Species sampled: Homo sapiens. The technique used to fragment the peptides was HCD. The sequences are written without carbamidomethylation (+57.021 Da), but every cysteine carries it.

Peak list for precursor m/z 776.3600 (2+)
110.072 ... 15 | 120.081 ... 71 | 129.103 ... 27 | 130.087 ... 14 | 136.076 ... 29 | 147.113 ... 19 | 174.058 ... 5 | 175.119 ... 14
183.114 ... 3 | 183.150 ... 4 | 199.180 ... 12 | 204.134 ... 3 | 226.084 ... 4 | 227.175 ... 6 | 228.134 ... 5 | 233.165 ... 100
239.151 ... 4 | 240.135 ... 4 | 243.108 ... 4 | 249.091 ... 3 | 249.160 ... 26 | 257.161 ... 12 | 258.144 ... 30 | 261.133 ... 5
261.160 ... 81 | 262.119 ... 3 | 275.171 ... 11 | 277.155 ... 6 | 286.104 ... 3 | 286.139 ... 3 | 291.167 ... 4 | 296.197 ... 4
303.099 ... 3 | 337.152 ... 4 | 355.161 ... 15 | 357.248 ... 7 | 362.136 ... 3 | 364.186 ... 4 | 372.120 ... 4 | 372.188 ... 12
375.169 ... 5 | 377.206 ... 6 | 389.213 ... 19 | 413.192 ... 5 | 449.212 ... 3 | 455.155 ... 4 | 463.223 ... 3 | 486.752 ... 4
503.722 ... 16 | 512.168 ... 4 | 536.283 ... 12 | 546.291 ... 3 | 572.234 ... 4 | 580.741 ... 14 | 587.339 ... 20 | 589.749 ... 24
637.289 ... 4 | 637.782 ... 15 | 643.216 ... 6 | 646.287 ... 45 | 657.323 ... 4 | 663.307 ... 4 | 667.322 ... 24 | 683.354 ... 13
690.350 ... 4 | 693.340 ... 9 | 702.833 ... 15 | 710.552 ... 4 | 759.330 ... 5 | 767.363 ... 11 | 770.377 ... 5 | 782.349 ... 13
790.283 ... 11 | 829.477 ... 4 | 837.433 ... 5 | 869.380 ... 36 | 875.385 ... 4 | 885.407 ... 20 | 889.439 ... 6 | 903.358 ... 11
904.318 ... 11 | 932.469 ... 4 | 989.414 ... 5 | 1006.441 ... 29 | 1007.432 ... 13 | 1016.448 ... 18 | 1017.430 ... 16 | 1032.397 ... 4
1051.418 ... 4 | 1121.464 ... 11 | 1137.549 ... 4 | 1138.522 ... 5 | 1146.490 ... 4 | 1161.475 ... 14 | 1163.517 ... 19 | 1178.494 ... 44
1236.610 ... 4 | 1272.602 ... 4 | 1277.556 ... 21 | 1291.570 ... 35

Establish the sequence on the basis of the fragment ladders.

The precursor is at m/z 776.3600, its charge is 2+, and its neutral mass is 1550.705 Da.

The y series is read from the C-terminus and starts from water plus a proton (19.018):
y1 147.113: +128.095 = K
y2 275.171: +128.058 = Q
y3 389.213: +114.042 = N
y4 536.283: +147.070 = F
y5 667.322: +131.039 = M
y6 782.349: +115.027 = D
y7 869.380: +87.031 = S
y8 1006.441: +137.061 = H
y9 1121.464: +115.023 = D
y10 1178.494: +57.030 = G
y11 1291.570: +113.076 = L/I
What is left from the last y ion to MH+: 260.14 = a gap that fits F + L/I (order open)

b series read N-terminus first; origin at a proton (1.007):
b2 261.160: +260.153 = a gap that fits F + L/I (order open)
b? 546.291: +285.131 = a gap that fits E + R, or V + W (order open)
b? 683.354: +137.063 = H
b? 770.377: +87.023 = S
b? 885.407: +115.030 = D
b? 1016.448: +131.041 = M
b? 1163.517: +147.069 = F
b? 1277.556: +114.039 = N
MH+ - H2O - last b ion: 256.15 = a gap that fits K + Q (order open)

Partial sequence: <gap 260.153>LGDHSDMFNQK. L is written for L/I.

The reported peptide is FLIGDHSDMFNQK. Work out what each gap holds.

The gap of 260.153 is FL, calculated 260.152.
The whole peptide comes to 1550.719 Da, against 1550.705 measured.

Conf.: high
Fragment matches:
* 147.113 = y1 +K
* 275.171 = y2 +Q
* 389.213 = y3 +N
* 536.283 = y4 +F
* 667.322 = y5 +M
* 782.349 = y6 +D
* 869.380 = y7 +S
* 1006.441 = y8 +H
* 503.722 = y8(2+)
* 1121.464 = y9 +D
* 1178.494 = y10 +G
* 589.749 = y10(2+)
* 1291.570 = y11 +I
* 646.287 = y11(2+)
* 702.833 = y12(2+) +L
* 261.160 = b2 +FL
* 546.291 = b5 +IGD
* 683.354 = b6 +H
* 770.377 = b7 +S
* 885.407 = b8 +D
* 1016.448 = b9 +M
* 1163.517 = b10 +F
* 1277.556 = b11 +N
* 129.103 = y1-H2O
* 130.087 = y1-NH3
* 257.161 = y2-H2O
* 258.144 = y2-NH3
* 372.188 = y3-NH3
* 989.414 = y8-NH3
* 1161.475 = y10-NH3
* 580.741 = y10-H2O(2+)
* 637.289 = y11-H2O(2+)
* 637.782 = y11-NH3(2+)
* 233.165 = a2
* 767.363 = prec-H2O(2+)
* 199.180 = internal-LI-CO
* 227.175 = internal-LI
* 243.108 = internal-NQ
* 262.119 = internal-FN
* 286.139 = internal-IGD
* 110.072 = immonium H
* 120.081 = immonium F